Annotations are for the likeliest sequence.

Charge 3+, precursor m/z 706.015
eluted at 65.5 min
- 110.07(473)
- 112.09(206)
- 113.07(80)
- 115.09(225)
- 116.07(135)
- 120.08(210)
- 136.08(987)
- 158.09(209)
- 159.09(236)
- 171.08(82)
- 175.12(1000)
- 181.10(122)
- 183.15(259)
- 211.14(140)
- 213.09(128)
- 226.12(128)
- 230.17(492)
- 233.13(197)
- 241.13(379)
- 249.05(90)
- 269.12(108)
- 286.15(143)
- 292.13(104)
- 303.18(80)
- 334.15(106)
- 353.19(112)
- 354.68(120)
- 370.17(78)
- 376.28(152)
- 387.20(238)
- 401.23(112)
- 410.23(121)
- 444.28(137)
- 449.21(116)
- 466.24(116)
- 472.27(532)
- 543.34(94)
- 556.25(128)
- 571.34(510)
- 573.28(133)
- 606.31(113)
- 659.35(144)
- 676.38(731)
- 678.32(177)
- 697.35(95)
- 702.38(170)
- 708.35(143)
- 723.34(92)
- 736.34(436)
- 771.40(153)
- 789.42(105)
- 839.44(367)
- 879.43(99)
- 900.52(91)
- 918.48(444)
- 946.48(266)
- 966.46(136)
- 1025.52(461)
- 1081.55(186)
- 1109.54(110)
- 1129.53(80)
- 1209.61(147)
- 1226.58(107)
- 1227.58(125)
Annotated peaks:
Imm-R-NH3 112.09
Imm-F 120.08
Imm-Y 136.08
y1-NH3 158.09
y1 175.12
whole tag 230.17
b2 401.23
a3 444.28
b3 472.27
a4 543.34
b4 571.34
b5 702.38
y6 723.34
b6-H2O 771.40
b6 789.42
y8 879.43
y9 966.46
y10 1129.53
y11 1226.58
y11 isotope 1227.58
Call: (tmt)-GNAVMSTPYSGVNATFDR
Reliability: almost certain, 99%
Lower-ranked matches: n/a
Modifications: a TMT 6/10/11-plex tag on the N-terminus
Theoretical neutral mass: 2115.0258 Da
Matched intensity: 40%
Bonds covered: 11 of 17
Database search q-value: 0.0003
Order not fixed by the main ion series: G1-N2, G11-V12, N13-D17

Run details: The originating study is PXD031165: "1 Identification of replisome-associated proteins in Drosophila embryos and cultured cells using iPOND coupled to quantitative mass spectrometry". Sample organism: Drosophila melanogaster. iPOND (isolation of proteins on nascent DNA) coupled to TMT quantitative proteomics was used to identify replication fork-associated proteins in post-MZT Drosophila embryos and cultured S2 cells. EdU pulse-labelled samples were compared with thymidine chase controls across biological replicates multiplexed in one TMT experiment per system. Peptides were generated by digestion with trypsin. Acquired with HCD fragmentation.